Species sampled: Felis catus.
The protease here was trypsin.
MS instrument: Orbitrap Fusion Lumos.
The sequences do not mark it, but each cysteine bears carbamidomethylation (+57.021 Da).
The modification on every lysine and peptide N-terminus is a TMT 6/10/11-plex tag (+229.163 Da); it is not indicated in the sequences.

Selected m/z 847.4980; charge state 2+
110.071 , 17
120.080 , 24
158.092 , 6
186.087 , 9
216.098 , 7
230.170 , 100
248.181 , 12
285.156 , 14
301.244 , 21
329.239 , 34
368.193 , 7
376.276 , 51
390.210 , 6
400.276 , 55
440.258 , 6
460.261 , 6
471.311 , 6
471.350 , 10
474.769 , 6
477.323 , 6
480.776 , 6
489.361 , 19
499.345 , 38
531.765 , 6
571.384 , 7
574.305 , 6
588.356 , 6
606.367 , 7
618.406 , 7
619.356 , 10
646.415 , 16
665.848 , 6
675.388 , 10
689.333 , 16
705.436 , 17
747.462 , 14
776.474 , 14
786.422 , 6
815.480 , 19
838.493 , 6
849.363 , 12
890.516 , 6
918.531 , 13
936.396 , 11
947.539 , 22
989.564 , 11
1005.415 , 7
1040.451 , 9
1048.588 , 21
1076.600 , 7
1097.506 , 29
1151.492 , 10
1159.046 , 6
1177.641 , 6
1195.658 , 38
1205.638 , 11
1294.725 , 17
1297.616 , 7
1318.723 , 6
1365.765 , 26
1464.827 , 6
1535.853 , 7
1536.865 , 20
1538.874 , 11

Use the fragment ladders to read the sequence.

The precursor at m/z 847.4980 with charge 2+ has a neutral mass of 1692.981 Da.

Reading from the C-terminal end, the y series starts at water plus a proton (19.018):
y1 376.276: +357.258 = K(+229.16)
y2 489.361: +113.085 = L/I
y3 618.406: +129.045 = E
y4 705.436: +87.030 = S
y5 776.474: +71.038 = A
y6 890.516: +114.042 = N
y7 947.539: +57.023 = G
y8 1048.588: +101.049 = T
y9 1195.658: +147.070 = F
y10 1294.725: +99.067 = V
y11 1365.765: +71.040 = A
Beyond the last y ion, up to the whole peptide (MH+): 328.22 = V with the terminal +229.16

b ions, from the N-terminus, starting at a proton (1.007):
b1 329.239: +328.232 = V with the terminal +229.16
b2 400.276: +71.037 = A
b3 499.345: +99.069 = V
b4 646.415: +147.070 = F
b5 747.462: +101.047 = T
b7 918.531: +171.069 = a gap consistent with G + N
b8 989.564: +71.033 = A
b9 1076.600: +87.036 = S
b10 1205.638: +129.038 = E
b11 1318.723: +113.085 = L/I
End of the b ladder to MH+ - H2O: 357.26 = K(+229.16)

The peptide matched here is VAVFTGNASEIK; its mass is calculated as 1692.982 Da. The ladders do not distinguish L from I.

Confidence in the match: near certain
Peak labels:
120.080  F immonium
158.092  int. NA-CO
186.087  int. NA
230.170  whole tag
301.244  a1
329.239  b1
376.276  y1
400.276  b2
471.350  a3
489.361  y2
499.345  b3
618.406  y3
646.415  b4
705.436  y4
747.462  b5
776.474  y5
838.493  p-H2O^2+
890.516  y6
918.531  b7
947.539  y7
989.564  b8
1048.588  y8
1076.600  b9
1177.641  y9-H2O
1195.658  y9
1205.638  b10
1294.725  y10
1318.723  b11
1365.765  y11